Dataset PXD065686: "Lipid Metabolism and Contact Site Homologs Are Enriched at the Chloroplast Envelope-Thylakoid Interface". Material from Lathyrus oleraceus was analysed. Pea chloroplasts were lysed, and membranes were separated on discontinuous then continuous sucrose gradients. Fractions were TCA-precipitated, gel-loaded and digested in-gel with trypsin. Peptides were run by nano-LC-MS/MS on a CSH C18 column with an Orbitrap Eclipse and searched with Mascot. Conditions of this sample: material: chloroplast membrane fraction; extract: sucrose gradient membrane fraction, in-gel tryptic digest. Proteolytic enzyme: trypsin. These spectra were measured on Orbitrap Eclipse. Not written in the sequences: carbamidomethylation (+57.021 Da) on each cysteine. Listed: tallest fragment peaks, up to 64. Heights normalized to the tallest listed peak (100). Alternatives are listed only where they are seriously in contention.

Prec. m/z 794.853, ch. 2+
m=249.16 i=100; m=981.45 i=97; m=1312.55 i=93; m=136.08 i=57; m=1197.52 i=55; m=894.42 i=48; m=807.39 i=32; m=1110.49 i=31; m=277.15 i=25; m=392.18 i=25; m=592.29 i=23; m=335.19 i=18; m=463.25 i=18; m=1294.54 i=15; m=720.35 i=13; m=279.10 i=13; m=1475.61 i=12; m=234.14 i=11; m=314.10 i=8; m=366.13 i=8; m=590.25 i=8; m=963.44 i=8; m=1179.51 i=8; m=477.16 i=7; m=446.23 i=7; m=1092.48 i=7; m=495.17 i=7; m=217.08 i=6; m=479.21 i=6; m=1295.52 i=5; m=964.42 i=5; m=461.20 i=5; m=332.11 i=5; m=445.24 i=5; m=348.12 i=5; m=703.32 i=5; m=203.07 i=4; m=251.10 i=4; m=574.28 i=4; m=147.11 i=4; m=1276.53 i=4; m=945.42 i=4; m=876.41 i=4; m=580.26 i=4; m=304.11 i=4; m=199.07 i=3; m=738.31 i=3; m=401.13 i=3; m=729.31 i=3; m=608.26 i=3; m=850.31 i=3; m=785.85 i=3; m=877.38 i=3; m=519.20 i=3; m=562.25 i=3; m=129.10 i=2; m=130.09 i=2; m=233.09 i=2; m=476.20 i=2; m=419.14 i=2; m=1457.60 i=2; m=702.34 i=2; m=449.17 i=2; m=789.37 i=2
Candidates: {"IYDSESSSQEQTSK": "very strong"}
Modified residues: none | Chemical formula: C64H101N17O30 | Bond coverage: 13 of 13 | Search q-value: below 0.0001 | Species: Pisum sativum | Neutral mass: 1587.691 Da | Order not shown by the fragments: none
Fragment ions:
m=249.16 i=100 (a2); m=981.45 i=97 (y9); m=1312.55 i=93 (y12); m=136.08 i=57 (immonium Y); m=1197.52 i=55 (y11); m=894.42 i=48 (y8); m=807.39 i=32 (y7); m=1110.49 i=31 (y10); m=277.15 i=25 (b2); m=392.18 i=25 (b3); m=592.29 i=23 (y5); m=335.19 i=18 (y3); m=463.25 i=18 (y4); m=1294.54 i=15 (y12-18); m=720.35 i=13 (y6); m=279.10 i=13 (YD internal); m=1475.61 i=12 (y13); m=234.14 i=11 (y2); m=314.10 i=8 (DSE-18 internal); m=366.13 i=8 (YDS internal); m=590.25 i=8 (?); m=963.44 i=8 (y9-18); m=1179.51 i=8 (y11-18); m=477.16 i=7 (?); m=446.23 i=7 (y4-17); m=1092.48 i=7 (y10-18); m=495.17 i=7 (YDSE internal); m=217.08 i=6 (SE internal); m=479.21 i=6 (b4); m=1295.52 i=5 (y12-17); m=964.42 i=5 (y9-17); m=461.20 i=5 (b4-18); m=332.11 i=5 (DSE internal); m=445.24 i=5 (y4-18); m=348.12 i=5 (YDS-18 internal); m=703.32 i=5 (y6-17); m=203.07 i=4 (DS internal); m=251.10 i=4 (YD-28 internal); m=574.28 i=4 (y5-18); m=147.11 i=4 (y1); m=1276.53 i=4 (?); m=945.42 i=4 (?); m=876.41 i=4 (y8-18); m=580.26 i=4 (a5); m=304.11 i=4 (SES internal); m=199.07 i=3 (SE-18 internal); m=738.31 i=3 (y13^2+); m=401.13 i=3 (?); m=729.31 i=3 (y13-18^2+); m=608.26 i=3 (b5); m=850.31 i=3 (?); m=785.85 i=3 (parent-18^2+); m=877.38 i=3 (y8-17); m=519.20 i=3 (?); m=562.25 i=3 (?); m=129.10 i=2 (y1-18); m=130.09 i=2 (y1-17); m=233.09 i=2 (?); m=476.20 i=2 (?); m=419.14 i=2 (DSES internal); m=1457.60 i=2 (y13-18); m=702.34 i=2 (y6-18); m=449.17 i=2 (?); m=789.37 i=2 (y7-18)